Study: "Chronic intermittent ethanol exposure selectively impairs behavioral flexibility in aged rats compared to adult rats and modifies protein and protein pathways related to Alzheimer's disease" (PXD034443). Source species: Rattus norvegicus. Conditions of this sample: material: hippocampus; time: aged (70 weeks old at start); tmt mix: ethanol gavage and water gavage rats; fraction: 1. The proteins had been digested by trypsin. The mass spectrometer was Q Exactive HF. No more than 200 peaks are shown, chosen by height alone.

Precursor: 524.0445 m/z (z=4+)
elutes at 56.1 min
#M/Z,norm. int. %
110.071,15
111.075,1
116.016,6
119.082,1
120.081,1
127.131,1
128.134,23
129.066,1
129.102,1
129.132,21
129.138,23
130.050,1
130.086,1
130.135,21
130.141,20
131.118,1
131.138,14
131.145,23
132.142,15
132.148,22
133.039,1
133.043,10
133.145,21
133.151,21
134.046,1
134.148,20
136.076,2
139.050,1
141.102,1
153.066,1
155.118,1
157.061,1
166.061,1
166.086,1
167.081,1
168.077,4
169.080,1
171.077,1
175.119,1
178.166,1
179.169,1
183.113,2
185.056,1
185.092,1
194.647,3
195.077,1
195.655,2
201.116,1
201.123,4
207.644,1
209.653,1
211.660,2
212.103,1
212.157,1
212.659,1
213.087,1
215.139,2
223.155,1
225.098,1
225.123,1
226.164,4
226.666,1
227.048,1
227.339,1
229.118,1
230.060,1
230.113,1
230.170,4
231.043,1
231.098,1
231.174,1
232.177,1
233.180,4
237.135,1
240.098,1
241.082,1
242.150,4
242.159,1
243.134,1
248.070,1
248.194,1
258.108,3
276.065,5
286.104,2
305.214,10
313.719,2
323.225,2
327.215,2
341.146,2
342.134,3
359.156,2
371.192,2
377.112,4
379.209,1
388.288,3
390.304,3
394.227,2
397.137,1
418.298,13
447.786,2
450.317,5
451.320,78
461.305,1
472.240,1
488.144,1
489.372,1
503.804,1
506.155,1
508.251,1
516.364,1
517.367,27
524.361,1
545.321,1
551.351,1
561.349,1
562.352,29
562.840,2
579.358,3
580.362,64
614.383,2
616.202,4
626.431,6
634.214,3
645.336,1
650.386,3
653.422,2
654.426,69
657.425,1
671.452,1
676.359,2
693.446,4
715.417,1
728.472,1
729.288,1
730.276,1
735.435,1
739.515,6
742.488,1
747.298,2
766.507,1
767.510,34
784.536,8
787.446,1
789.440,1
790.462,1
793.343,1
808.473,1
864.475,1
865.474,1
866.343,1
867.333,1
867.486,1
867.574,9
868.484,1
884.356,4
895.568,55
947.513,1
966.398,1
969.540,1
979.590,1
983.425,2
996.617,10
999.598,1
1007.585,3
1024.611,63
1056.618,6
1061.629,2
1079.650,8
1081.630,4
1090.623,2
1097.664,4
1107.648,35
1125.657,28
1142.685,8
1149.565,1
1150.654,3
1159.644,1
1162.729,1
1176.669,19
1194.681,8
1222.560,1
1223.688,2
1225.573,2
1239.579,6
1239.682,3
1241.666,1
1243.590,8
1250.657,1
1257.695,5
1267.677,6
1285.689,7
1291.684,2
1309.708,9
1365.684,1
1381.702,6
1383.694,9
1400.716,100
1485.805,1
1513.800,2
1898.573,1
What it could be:
- (+304.21)-IVHLQETC(+57.02)DLEK(+304.21), probability 99%
Modified residues: a TMTpro tag on the N-terminus, carbamidomethylation on C8 and a TMTpro tag on K12
Molecular formula: C79[13C]14H155N19[15N]4O28S
Error: +0.2 ppm
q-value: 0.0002
Species: Rattus norvegicus
Observed mass: 2092.149 Da
Order taken from the database: none
Assigned peaks: {"110.071": "H immonium", "111.075": "H immonium iso1", "127.131": "reporter", "128.134": "reporter", "129.132": "reporter", "129.138": "reporter", "130.135": "reporter", "130.141": "reporter", "131.138": "reporter", "131.145": "reporter", "132.142": "reporter", "132.148": "reporter", "133.043": "C(cam) immonium", "133.145": "reporter", "133.151": "reporter", "134.046": "C(cam) immonium iso1", "134.148": "reporter", "201.123": "DL-28 internal", "213.087": "ET-18 internal", "215.139": "LE-28 internal", "225.123": "LE-18 internal", "226.164": "y1(2+)", "226.666": "y1(2+) iso1", "229.118": "DL internal", "230.113": "QE-28 internal", "231.098": "ET internal", "237.135": "VH internal", "240.098": "QE-18 internal", "242.150": "LQ internal", "243.134": "LE internal", "248.070": "C(+57.02)D-28 internal", "258.108": "QE internal", "276.065": "C(+57.02)D internal", "305.214": "tag ion", "341.146": "QET-18 internal", "359.156": "QET internal", "371.192": "LQE internal", "377.112": "TC(+57.02)D internal", "379.209": "HLQ internal", "390.304": "a1", "418.298": "b1", "451.320": "y1", "472.240": "LQET internal", "489.372": "a2", "503.804": "b6-18(2+)", "506.155": "ETC(+57.02)D internal", "508.251": "HLQE internal", "517.367": "b2", "562.352": "y2-18", "580.362": "y2", "626.431": "a3", "654.426": "b3", "693.446": "y3", "739.515": "a4", "767.510": "b4", "790.462": "y4-18", "808.473": "y4", "867.574": "a5", "895.568": "b5", "996.617": "a6", "1007.585": "b6-17", "1024.611": "b6", "1097.664": "a7", "1107.648": "b7-18", "1125.657": "b7", "1257.695": "a8", "1267.677": "b8-18", "1285.689": "b8", "1383.694": "b9-17", "1400.716": "b9", "1485.805": "a10", "1513.800": "b10"}